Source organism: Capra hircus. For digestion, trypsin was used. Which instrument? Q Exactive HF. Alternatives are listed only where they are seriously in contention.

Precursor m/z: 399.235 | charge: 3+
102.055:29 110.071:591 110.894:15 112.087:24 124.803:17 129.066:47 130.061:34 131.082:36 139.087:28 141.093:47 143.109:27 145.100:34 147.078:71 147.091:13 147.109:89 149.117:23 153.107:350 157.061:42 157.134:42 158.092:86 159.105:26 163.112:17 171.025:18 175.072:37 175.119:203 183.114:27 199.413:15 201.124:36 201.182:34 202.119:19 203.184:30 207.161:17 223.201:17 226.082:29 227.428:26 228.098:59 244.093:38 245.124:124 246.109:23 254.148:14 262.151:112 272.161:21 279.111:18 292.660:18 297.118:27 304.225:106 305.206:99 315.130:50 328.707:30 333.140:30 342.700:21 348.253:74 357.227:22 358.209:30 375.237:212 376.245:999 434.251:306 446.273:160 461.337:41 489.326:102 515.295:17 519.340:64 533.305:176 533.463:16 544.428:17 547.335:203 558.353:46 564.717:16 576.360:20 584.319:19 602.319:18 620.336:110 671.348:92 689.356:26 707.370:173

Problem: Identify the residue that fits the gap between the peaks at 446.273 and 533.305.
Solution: Observed 87.032, residue mass 87.032, matched to serine (S).

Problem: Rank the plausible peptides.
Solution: [iTRAQ8plex]-AISSSAISR
Probability correct: 99%

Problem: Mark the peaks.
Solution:
- b1, 376.25
- y3, 375.24
- y1, 175.12
- y5, 533.31
- y7, 707.37
- y4, 446.27
- y2-NH3, 245.12
- y2, 262.15
- y6, 620.34
- y1-NH3, 158.09
- a1, 348.25
- internal SS-CO, 147.08
- internal SSA-H2O, 228.10
- b3-H2O, 558.35
- internal SS-H2O, 157.06
- a2, 461.34
- internal SS, 175.07
- internal IS, 201.12
- internal SSSA, 333.14
- y3-NH3, 358.21
- internal IS-H2O, 183.11
- y7-H2O, 689.36
- immonium R-NH3, 112.09
- internal SSA, 246.11
- y3-H2O, 357.23
- internal SAI, 272.16
- b3, 576.36
- y6-H2O, 602.32
- y5-H2O, 515.30
- internal SAI-H2O, 254.15